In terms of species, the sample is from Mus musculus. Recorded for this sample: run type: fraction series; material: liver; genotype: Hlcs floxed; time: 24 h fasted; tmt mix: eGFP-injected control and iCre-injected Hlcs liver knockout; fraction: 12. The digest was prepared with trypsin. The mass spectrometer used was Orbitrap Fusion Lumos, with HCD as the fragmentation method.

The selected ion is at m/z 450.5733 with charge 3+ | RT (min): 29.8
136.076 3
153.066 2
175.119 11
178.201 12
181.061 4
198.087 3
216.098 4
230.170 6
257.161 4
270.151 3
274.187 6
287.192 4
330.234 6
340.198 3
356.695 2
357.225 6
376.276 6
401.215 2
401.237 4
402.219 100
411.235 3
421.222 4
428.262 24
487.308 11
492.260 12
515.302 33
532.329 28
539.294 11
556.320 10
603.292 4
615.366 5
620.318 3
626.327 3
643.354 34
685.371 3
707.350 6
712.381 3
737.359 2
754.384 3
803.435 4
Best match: [TMT6plex]-GDLQSQAM[Oxidation]VR [99%]
Modifications: a TMT 6/10/11-plex tag on the N-terminus and oxidation on M8
Formula: C52[13C]4H97N16[15N]O19S
Monoisotopic mass: 1348.6972 Da
Intensity explained: 73%
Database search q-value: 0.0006
Stretches of unproven order: none
Peak annotations: y1 175.119, y2 274.187, y3 421.222, y4 492.260, y5 620.318, y6 707.350, b1 287.192, b2 402.219, b3 515.302, y2-NH3 257.161, y3-CH4SO 357.225, y4-CH4SO 428.262, y5-CH4SO 556.320, y5-NH3 603.292, y6-CH4SO 643.354, b5-H2O 712.381, a3 487.308, internal QS-H2O 198.087, internal QS 216.098, whole tag 230.170